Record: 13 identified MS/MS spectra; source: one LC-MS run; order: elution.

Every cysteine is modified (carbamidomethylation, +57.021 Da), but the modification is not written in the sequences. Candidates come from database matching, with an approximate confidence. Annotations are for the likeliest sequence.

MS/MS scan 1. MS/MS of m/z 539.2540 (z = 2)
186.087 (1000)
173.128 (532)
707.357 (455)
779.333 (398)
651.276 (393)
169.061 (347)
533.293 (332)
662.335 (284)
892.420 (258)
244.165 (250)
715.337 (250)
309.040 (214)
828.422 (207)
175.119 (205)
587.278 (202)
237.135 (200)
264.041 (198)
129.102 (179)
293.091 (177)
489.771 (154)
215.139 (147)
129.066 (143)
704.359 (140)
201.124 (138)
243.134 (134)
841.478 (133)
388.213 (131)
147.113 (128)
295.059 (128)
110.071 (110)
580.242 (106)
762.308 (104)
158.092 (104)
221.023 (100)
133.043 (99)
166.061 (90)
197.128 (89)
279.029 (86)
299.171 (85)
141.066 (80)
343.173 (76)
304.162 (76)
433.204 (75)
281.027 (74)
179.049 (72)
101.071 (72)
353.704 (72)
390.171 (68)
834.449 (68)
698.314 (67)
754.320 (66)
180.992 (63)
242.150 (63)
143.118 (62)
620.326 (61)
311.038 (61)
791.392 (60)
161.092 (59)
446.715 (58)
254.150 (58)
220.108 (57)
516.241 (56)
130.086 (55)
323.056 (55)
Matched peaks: 186.087 (b2); 779.333 (y6); 651.276 (y5); 169.061 (b2-17); 892.420 (y7); 715.337 (y6-64); 828.422 (y7-64); 175.119 (y1); 587.278 (y5-64); 580.242 (y4); 762.308 (y6-17); 158.092 (a2); 299.171 (b3); 304.162 (y2); 433.204 (y3); 101.071 (imm Q); 390.171 (y6^2); 446.715 (y7^2); 516.241 (y4-64)
Interpretation: GQIQAM(+15.99)EER
Estimated confidence: 99%
Elemental formula: C42H72N14O17S | Monoisotopic mass: 1076.4921 Da | Error: +1.3 ppm | Neutral mass: 1076.493 Da

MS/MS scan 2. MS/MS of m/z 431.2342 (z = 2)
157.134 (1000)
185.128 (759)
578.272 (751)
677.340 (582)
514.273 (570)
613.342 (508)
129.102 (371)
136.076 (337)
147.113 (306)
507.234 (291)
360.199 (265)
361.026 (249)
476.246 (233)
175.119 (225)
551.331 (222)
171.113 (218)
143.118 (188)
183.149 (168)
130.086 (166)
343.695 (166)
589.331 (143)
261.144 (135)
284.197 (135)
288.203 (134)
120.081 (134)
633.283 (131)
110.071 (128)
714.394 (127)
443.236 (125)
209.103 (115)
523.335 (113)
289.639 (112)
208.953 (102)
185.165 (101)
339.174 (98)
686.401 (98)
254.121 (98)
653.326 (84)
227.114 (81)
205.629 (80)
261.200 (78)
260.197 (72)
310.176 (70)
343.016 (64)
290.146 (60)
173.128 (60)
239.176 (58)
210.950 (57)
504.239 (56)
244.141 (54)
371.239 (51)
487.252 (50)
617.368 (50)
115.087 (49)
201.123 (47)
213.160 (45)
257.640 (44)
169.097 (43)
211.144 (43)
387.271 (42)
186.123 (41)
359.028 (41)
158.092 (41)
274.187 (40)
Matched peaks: 157.134 (a2); 185.128 (b2); 578.272 (y6); 677.340 (y7); 514.273 (y6-64); 613.342 (y7-64); 507.234 (y5); 360.199 (y4); 175.119 (y1); 284.197 (b3); 443.236 (y5-64); 289.639 (y6^2); 339.174 (y7^2); 254.121 (y5^2); 257.640 (y6-64^2); 158.092 (y1-17)
Interpretation: ALVAM(+15.99)GGAR
Estimated confidence: 99%
Elemental formula: C35H64N12O11S | Monoisotopic mass: 860.4538 Da | Error: +0.0 ppm | Neutral mass: 860.454 Da

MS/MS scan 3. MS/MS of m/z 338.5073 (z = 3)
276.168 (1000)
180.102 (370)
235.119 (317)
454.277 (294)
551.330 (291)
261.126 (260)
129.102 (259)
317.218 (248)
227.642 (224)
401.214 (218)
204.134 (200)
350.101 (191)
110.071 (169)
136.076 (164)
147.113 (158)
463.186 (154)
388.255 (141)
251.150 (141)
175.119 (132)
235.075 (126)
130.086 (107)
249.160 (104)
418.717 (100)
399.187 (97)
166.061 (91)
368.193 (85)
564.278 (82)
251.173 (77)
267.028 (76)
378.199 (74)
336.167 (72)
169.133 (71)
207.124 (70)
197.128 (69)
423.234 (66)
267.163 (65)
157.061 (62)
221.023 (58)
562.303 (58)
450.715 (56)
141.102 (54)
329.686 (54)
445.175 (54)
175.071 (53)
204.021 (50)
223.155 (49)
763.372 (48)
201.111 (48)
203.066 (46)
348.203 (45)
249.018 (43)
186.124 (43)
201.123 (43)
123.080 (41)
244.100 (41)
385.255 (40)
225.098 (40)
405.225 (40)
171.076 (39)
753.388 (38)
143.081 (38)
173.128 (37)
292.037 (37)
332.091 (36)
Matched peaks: 276.168 (y5^2); 235.119 (internal PH); 454.277 (y4); 551.330 (y5); 261.126 (b2); 129.102 (y1-18); 317.218 (y3); 227.642 (y4^2); 204.134 (y2); 350.101 (internal M(+15.99)SD); 110.071 (imm H); 147.113 (y1); 463.186 (b4); 251.150 (internal HL); 235.075 (internal M(+15.99)S); 130.086 (y1-17); 418.717 (y8-64^2); 399.187 (b4-64); 368.193 (y7-18^2); 207.124 (internal PH-28); 197.128 (b2-64); 450.715 (y8^2); 445.175 (b4-18); 175.071 (internal SD-28); 223.155 (internal HL-28); 203.066 (internal SD); 348.203 (internal PHL); 186.124 (y2-18); 405.225 (internal PHLG); 753.388 (y7); 332.091 (internal M(+15.99)SD-18)
Interpretation: IM(+15.99)SDPHLGK
Estimated confidence: 99%
Elemental formula: C43H72N12O14S | Monoisotopic mass: 1012.5012 Da | Error: -1.1 ppm | Neutral mass: 1012.500 Da

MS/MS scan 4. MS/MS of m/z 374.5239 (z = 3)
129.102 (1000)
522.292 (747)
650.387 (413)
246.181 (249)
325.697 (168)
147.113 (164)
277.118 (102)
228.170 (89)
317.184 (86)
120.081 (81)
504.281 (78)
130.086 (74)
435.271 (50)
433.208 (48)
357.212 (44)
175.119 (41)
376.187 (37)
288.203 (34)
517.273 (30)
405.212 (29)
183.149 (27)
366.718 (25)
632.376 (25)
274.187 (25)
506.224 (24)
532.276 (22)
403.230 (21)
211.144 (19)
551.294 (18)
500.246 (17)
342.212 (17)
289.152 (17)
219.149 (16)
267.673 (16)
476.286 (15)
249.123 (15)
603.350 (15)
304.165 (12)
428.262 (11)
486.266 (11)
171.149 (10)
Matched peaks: 120.081 (imm F); 175.119 (y1); 517.273 (y4); 274.187 (y2); 506.224 (b4); 403.230 (y3); 500.246 (y4-17)
Interpretation: FKDDVNEVR
Estimated confidence: 90%
Elemental formula: C48H76N14O17 | Monoisotopic mass: 1120.5513 Da | Error: -1.3 ppm | Neutral mass: 1120.550 Da

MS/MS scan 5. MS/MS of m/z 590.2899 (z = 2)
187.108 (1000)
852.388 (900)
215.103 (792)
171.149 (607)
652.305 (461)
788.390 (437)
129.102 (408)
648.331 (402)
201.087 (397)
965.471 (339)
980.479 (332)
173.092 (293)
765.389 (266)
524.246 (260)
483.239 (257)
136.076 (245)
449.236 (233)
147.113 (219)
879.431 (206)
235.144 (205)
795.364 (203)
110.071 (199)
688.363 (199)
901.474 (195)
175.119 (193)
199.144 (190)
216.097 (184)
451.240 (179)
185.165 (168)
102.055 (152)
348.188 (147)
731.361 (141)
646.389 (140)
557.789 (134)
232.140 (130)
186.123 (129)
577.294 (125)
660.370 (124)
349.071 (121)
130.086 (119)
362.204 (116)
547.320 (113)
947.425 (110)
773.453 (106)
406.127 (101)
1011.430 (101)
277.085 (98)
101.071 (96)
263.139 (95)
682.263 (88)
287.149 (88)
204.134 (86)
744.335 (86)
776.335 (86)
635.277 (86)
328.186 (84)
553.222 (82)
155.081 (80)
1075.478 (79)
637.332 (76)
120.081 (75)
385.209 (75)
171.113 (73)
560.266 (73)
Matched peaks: 187.108 (a2); 852.388 (y9); 215.103 (b2); 788.390 (y9-64); 129.102 (y1-18); 648.331 (y7); 965.471 (y10); 483.239 (y10^2); 449.236 (y5); 147.113 (y1); 795.364 (y8); 901.474 (y10-64); 451.240 (y10-64^2); 348.188 (y4); 186.123 (y2-18); 577.294 (y6); 130.086 (y1-17); 101.071 (imm Q); 204.134 (y2); 328.186 (b3); 385.209 (b4); 560.266 (y6-17)
Interpretation: DVLGM(+15.99)AQTGSGK
Estimated confidence: 99%
Elemental formula: C47H82N14O19S | Monoisotopic mass: 1178.5601 Da | Error: +4.3 ppm | Neutral mass: 1178.565 Da

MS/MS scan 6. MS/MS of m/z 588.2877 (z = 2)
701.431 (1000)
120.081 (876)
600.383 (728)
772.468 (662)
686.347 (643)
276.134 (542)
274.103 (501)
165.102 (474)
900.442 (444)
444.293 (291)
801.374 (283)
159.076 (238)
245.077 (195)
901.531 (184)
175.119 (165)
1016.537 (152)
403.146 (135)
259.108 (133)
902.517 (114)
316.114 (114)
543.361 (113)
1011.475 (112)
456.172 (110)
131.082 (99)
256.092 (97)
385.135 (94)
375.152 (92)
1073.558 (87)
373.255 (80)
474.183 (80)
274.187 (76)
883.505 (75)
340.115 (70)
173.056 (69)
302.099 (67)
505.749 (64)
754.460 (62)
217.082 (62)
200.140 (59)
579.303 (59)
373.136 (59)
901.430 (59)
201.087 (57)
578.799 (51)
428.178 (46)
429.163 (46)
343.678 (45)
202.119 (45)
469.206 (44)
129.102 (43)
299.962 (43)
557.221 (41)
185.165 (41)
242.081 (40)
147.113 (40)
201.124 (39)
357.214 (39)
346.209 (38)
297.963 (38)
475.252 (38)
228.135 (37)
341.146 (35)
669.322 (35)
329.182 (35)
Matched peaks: 120.081 (imm F); 686.347 (y6); 276.134 (b2); 900.442 (y8); 801.374 (y7); 259.108 (b2-17); 1011.475 (y9-17); 456.172 (internal DPNE); 505.749 (y9-18^2); 200.140 (y2-18); 343.678 (y6^2); 469.206 (internal PNEQ); 129.102 (y1-18); 147.113 (y1); 201.124 (y2-17); 346.209 (y3); 475.252 (y4); 341.146 (internal PNE); 669.322 (y6-17); 329.182 (y3-17)
Interpretation: FQVDPNEQAK
Estimated confidence: 99%
Elemental formula: C51H78N14O18 | Monoisotopic mass: 1174.5619 Da | Error: -0.9 ppm | Neutral mass: 1174.561 Da
Likely also present: TGDEATGVAVVR [z=2] - 159.076 (b2); 175.119 (y1); 274.103 (b3); 274.187 (y2); 373.255 (y3); 403.146 (b4); 444.293 (y4); 474.183 (b5); 543.361 (y5); 600.383 (y6); 701.431 (y7); 772.468 (y8); 901.430 (b10); 1016.537 (y10); 1073.558 (y11)

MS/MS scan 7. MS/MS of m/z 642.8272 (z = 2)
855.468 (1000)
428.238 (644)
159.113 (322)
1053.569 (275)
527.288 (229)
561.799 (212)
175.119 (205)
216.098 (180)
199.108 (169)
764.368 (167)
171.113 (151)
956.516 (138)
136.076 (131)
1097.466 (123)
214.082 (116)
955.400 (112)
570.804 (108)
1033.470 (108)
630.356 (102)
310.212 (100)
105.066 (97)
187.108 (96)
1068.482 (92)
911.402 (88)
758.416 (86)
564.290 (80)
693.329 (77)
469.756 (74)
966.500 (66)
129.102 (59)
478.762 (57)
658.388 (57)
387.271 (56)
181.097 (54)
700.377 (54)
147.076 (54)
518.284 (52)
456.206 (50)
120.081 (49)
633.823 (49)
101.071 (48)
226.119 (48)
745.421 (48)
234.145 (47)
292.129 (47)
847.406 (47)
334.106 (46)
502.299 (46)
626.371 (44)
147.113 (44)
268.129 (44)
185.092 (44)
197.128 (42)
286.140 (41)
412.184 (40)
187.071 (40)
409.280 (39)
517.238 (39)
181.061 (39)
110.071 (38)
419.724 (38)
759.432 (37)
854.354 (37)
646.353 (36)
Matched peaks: 855.468 (y7); 428.238 (y7^2); 1053.569 (y9); 527.288 (y9^2); 561.799 (y10-18^2); 175.119 (y1); 199.108 (internal PT); 171.113 (internal PT-28); 956.516 (y8); 214.082 (b3-18); 570.804 (y10^2); 630.356 (y5); 758.416 (y6); 469.756 (y8-18^2); 478.762 (y8^2); 387.271 (y3); 181.097 (internal PT-18); 518.284 (y9-18^2); 633.823 (precursor-18^2); 101.071 (imm Q); 226.119 (internal PQ); 502.299 (y4); 268.129 (internal SPT-18); 185.092 (internal SP); 286.140 (internal SPT); 412.184 (b5-18); 419.724 (y7-17^2)
Interpretation: GSSPTPQQDLVR
Estimated confidence: 90%
Elemental formula: C53H89N17O20 | Monoisotopic mass: 1283.6470 Da | Error: -5.5 ppm | Neutral mass: 1283.640 Da
Likely also present: SVGEM(+15.99)AENQFR [z=2] - 187.108 (b2); 564.290 (y4); 693.329 (y5); 764.368 (y6); 911.402 (y7); 1097.466 (y9)

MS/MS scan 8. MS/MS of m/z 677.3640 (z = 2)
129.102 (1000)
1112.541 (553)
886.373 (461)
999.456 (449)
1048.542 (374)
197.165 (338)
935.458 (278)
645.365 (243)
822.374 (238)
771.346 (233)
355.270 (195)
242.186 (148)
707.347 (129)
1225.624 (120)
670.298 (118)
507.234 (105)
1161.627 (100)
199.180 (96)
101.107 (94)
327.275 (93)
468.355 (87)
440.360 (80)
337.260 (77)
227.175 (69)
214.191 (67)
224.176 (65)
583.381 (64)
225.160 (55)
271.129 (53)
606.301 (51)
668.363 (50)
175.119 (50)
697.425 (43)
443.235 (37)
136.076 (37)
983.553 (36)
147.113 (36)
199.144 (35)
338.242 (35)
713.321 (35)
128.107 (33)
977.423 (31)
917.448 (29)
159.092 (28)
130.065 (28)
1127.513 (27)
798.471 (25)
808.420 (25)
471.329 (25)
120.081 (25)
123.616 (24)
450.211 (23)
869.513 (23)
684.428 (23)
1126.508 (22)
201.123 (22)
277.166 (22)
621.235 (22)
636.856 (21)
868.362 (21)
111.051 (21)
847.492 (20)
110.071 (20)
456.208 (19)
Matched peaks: 1112.541 (y10); 886.373 (y8); 999.456 (y9); 1048.542 (y10-64); 935.458 (y9-64); 645.365 (precursor-64^2); 822.374 (y8-64); 771.346 (y7); 355.270 (b3); 242.186 (b2); 707.347 (y7-64); 1225.624 (y11); 670.298 (y6); 507.234 (y5); 1161.627 (y11-64); 199.180 (internal II-28); 101.107 (a1); 327.275 (a3); 468.355 (b4); 440.360 (a4); 337.260 (b3-18); 227.175 (internal II); 214.191 (a2); 224.176 (b2-18); 583.381 (b5); 225.160 (b2-17); 606.301 (y6-64); 668.363 (precursor-18^2); 175.119 (y1); 443.235 (y5-64); 136.076 (imm Y); 338.242 (b3-17); 450.211 (y4); 684.428 (b6); 868.362 (y8-18); 847.492 (b7)
Interpretation: KIIIDTYGGM(+15.99)AR
Estimated confidence: 99%
Elemental formula: C59H100N16O18S | Monoisotopic mass: 1352.7122 Da | Error: +0.9 ppm | Neutral mass: 1352.713 Da

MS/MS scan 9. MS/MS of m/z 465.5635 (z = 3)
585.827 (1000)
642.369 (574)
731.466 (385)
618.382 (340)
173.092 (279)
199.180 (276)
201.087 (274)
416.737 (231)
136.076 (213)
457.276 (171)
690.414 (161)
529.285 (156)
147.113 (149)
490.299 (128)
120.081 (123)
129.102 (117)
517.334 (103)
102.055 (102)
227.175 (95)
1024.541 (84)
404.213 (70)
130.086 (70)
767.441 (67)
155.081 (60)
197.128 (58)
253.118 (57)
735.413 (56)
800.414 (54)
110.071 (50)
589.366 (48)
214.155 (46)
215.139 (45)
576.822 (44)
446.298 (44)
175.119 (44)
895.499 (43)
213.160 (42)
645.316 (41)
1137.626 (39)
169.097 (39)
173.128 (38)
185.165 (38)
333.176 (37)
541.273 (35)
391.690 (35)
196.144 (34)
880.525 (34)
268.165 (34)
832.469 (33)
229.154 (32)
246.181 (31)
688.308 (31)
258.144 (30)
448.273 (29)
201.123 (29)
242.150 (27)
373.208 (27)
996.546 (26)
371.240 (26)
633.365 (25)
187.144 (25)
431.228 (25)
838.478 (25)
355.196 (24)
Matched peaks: 136.076 (imm Y); 147.113 (y1); 129.102 (y1-18); 102.055 (imm E); 130.086 (y1-17); 110.071 (imm H); 541.273 (y5); 688.308 (y6); 201.123 (y2-17); 431.228 (b4)
Interpretation: YPAVYLM(+15.99)GEHAK
Estimated confidence: 90%
Elemental formula: C64H95N15O18S | Monoisotopic mass: 1393.6700 Da | Error: -1.0 ppm | Neutral mass: 1393.669 Da

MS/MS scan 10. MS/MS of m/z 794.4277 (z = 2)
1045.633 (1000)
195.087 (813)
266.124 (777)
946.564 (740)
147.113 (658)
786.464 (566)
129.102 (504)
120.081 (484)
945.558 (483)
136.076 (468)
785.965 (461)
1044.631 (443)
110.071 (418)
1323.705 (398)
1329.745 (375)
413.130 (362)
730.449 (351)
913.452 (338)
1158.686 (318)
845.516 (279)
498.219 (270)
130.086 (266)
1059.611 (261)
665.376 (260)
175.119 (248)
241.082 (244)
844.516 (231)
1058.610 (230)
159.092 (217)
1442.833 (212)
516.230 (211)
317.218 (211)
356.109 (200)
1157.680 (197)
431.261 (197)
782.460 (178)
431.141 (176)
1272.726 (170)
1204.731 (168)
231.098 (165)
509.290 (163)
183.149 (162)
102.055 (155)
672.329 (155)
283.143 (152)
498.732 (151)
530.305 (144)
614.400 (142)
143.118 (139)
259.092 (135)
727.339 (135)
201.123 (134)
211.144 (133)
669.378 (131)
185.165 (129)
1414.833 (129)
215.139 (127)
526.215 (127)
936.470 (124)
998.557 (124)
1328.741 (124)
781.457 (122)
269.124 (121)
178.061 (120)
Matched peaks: 147.113 (y1); 129.102 (y1-18); 945.558 (y9); 1044.631 (y10); 1329.745 (y13); 413.130 (b4-18); 130.086 (y1-17); 665.376 (y13^2); 241.082 (b2-18); 844.516 (y8); 356.109 (b3-18); 431.141 (b4); 231.098 (a2); 102.055 (a1); 259.092 (b2); 526.215 (b5-18)
Interpretation: EEDGIVTGTVIEVVK
Estimated confidence: 90%
Elemental formula: C69H118N16O26 | Monoisotopic mass: 1586.8403 Da | Error: +0.3 ppm | Neutral mass: 1586.841 Da

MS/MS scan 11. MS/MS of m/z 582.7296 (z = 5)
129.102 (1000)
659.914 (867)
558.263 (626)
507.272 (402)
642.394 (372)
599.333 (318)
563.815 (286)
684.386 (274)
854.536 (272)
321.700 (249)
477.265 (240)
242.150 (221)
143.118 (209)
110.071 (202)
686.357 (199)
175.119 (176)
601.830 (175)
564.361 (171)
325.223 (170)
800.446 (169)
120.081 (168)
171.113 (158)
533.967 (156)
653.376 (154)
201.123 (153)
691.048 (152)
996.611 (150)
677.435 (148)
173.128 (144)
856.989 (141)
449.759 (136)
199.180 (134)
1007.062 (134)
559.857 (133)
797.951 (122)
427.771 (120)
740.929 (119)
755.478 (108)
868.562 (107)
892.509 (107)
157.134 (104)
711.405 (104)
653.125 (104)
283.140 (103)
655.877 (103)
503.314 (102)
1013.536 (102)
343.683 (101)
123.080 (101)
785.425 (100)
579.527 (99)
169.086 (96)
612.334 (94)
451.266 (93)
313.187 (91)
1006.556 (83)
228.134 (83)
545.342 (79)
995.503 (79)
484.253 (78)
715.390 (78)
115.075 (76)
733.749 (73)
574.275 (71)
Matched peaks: 558.263 (y5); 507.272 (y9^2); 599.333 (y11^2); 563.815 (y10^2); 684.386 (y13^2); 477.265 (b13^3); 242.150 (internal GLA); 143.118 (internal LG-28); 110.071 (imm H); 686.357 (y6); 175.119 (y1); 601.830 (b11^2); 325.223 (internal VKP); 800.446 (b15^2); 171.113 (internal LG); 533.967 (b15^3); 691.048 (y19^3); 856.989 (b16^2); 449.759 (y8^2); 1007.062 (b19^2 isotope); 797.951 (y15^2); 740.929 (y14^2); 892.509 (b17^2); 711.405 (b7); 283.140 (b3-18); 655.877 (y12^2); 1013.536 (y9); 343.683 (y6^2); 785.425 (y7); 612.334 (b6); 1006.556 (b19^2); 228.134 (internal IN); 715.390 (b13^2); 733.749 (y20^3)
Interpretation: DGKPTLVKPEHINLGLAIDLVKPNGDR
Estimated confidence: 99%
Elemental formula: C129H217N37O39 | Monoisotopic mass: 2908.6134 Da | Error: -0.6 ppm | Neutral mass: 2908.612 Da

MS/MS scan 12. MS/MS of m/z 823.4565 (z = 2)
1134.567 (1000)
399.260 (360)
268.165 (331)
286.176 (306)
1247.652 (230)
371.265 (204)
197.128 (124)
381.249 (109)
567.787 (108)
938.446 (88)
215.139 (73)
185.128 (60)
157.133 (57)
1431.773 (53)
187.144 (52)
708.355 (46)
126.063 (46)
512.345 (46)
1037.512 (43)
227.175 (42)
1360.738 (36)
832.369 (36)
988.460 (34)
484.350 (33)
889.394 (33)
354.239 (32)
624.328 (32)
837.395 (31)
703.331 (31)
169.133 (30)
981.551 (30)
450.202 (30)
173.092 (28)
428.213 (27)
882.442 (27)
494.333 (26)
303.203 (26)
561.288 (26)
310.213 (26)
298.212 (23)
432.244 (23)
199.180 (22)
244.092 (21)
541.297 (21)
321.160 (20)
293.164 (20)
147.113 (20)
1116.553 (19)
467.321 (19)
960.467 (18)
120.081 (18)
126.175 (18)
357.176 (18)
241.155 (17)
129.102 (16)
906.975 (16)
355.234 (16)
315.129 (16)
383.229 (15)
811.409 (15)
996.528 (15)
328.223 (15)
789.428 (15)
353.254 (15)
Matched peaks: 1134.567 (y10); 399.260 (b4); 268.165 (b3-18); 286.176 (b3); 1247.652 (y11); 371.265 (a4); 197.128 (b2-18); 381.249 (b4-18); 567.787 (y10^2); 938.446 (y8); 215.139 (b2); 1431.773 (y13); 187.144 (a2); 708.355 (y6); 512.345 (b5); 1037.512 (y9); 227.175 (internal IL); 1360.738 (y12); 484.350 (a5); 624.328 (y11^2); 837.395 (y7); 703.331 (internal PVTEFE); 173.092 (internal TA); 494.333 (b5-18); 303.203 (y3); 561.288 (y5); 310.213 (internal LPV); 298.212 (internal AIL); 432.244 (y4); 199.180 (internal IL-28); 147.113 (y1); 1116.553 (y10-18); 120.081 (imm F); 129.102 (y1-18)
Interpretation: ITAILPVTEFEEGVK
Estimated confidence: 99%
Elemental formula: C76H124N16O24 | Monoisotopic mass: 1644.8974 Da | Error: +0.6 ppm | Neutral mass: 1644.898 Da
Likely also present: IADQLIVGGGIANTFIAAQGHDVGK [z=3] - 185.128 (b2); 428.213 (b4); 541.297 (b5); 811.409 (y8); 882.442 (y9)

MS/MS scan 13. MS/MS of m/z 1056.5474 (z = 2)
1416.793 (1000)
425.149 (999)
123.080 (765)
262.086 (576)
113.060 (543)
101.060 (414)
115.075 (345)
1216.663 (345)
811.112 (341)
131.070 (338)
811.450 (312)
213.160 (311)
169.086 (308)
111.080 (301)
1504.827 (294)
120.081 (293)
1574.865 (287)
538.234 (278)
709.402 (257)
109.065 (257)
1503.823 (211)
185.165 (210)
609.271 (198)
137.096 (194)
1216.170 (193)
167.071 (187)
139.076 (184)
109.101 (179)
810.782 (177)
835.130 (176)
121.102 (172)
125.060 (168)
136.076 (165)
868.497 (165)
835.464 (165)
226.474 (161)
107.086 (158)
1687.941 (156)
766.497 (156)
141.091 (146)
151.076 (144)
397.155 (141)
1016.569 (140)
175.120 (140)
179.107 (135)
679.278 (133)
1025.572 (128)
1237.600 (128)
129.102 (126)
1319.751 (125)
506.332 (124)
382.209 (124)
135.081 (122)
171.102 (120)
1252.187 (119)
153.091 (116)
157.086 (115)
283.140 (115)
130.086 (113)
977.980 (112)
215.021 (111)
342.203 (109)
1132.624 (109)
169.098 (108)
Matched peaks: 1416.793 (y14); 425.149 (b3); 262.086 (b2); 1504.827 (y15 isotope); 1574.865 (y16); 538.234 (b4); 1503.823 (y15); 609.271 (b5); 136.076 (imm Y); 835.464 (y17-18^2); 1687.941 (y17); 397.155 (a3); 679.278 (b6-17); 129.102 (y1-18); 1319.751 (y13); 506.332 (internal PPLVV); 130.086 (y1-17)
Interpretation: M(+15.99)NYLASPPLVVAYAIAGSMK
Estimated confidence: 90%
Elemental formula: C96H154N22O27S2 | Monoisotopic mass: 2111.0795 Da | Error: +0.3 ppm | Neutral mass: 2111.080 Da

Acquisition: The peptides result from digestion with trypsin. Instrument: Orbitrap Exploris 480 (fragmentation by HCD).